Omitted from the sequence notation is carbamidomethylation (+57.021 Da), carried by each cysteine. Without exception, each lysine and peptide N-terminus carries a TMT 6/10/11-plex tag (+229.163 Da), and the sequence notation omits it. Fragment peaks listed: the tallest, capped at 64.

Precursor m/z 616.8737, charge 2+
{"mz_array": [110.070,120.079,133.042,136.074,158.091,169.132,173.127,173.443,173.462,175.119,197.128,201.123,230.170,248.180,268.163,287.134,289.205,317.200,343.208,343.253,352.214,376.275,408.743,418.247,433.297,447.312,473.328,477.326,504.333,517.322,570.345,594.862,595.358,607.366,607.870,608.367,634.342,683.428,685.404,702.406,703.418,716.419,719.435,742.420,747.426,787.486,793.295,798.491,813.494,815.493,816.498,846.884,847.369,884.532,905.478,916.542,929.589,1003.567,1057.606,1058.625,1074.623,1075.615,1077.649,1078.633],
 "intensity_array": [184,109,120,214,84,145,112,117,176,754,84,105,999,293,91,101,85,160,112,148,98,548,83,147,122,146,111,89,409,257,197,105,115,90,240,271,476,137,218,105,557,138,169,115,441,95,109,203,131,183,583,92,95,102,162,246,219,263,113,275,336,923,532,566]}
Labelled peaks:
175.12: y1 +R
716.42: y6
815.49: y7 +V
916.54: y8 +T
317.20: b1 +S
418.25: b2 +T
517.32: b3 +V
703.42: b5 +VS
816.50: b6 +L
929.59: b7 +I
1058.63: b8 +E
158.09: y1-NH3
287.13: y2-NH3
685.40: b5-H2O
798.49: b6-H2O
289.21: a1
607.87: precursor-H2O 2+
608.37: precursor-NH3 2+
230.17: tag ion
ID: STVVSLIER
ID confidence: 99%
Modified residues: only the fixed ones
Molecular formula: C51[13C]4H98N13[15N]O17
Cleavages seen: 7 of 8
Measured neutral mass: 1231.733 Da

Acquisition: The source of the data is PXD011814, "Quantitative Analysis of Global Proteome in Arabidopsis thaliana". The biological material was derived from Arabidopsis thaliana. Quantitative proteomics of Arabidopsis thaliana seedlings comparing the gr1 mutant with wild type. Samples were TMT 6-plex labelled, pooled and fractionated by high pH reverse-phase HPLC, so each run is one fraction of the mixed sample. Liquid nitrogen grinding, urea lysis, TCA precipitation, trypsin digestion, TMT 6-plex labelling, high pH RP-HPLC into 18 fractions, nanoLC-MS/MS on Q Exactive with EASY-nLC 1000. The sample: material: seedling. Protein cleavage by trypsin. MS/MS on Q Exactive, fragmentation by HCD.